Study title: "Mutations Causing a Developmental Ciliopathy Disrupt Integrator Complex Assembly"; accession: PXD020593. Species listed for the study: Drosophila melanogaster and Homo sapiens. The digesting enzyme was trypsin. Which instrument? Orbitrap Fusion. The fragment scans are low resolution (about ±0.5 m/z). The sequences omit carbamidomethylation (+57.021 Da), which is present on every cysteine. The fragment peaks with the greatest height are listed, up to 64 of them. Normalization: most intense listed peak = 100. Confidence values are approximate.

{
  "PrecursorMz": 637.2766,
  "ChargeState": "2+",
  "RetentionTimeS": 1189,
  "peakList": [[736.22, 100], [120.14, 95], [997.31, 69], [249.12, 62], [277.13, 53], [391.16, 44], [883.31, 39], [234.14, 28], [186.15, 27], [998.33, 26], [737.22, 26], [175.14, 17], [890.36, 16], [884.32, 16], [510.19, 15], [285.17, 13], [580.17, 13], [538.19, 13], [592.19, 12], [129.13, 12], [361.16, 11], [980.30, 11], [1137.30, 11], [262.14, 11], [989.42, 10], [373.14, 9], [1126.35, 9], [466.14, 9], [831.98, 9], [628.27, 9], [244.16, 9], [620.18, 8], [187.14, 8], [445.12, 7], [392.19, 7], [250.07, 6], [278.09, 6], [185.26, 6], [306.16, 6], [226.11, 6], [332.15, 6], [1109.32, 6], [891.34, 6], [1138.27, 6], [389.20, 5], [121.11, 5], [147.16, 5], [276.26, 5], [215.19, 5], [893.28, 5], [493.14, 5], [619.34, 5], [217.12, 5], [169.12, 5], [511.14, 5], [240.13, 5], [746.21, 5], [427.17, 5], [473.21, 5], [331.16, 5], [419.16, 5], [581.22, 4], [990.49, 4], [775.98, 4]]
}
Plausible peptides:
1. FENFVGNCMR: 99%
Modifications: only the fixed ones; Elemental formula: C54H80N16O16S2; Monoisotopic mass: 1272.5380 Da; Mass error: +0.5 ppm; Share of listed intensity explained: 58%; Cleavages seen: 8 of 9; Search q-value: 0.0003; Measured neutral mass: 1272.539 Da; Order not fixed by the main ion series: V5-G6
Matched peaks:
175.14,y1
249.12,a2
277.13,b2
306.16,y2
373.14,b3-H2O
391.16,b3
392.19,b3 M+1
466.14,y3
510.19,a4
538.19,b4
580.17,y4
581.22,y4 M+1
620.18,b5-NH3 or y5-NH3
628.27,parent-H2O++
736.22,y6
737.22,y6 M+1
883.31,y7
884.32,y7 M+1
980.30,y8-NH3
997.31,y8
998.33,y8 M+1
1109.32,y9-NH3
1126.35,y9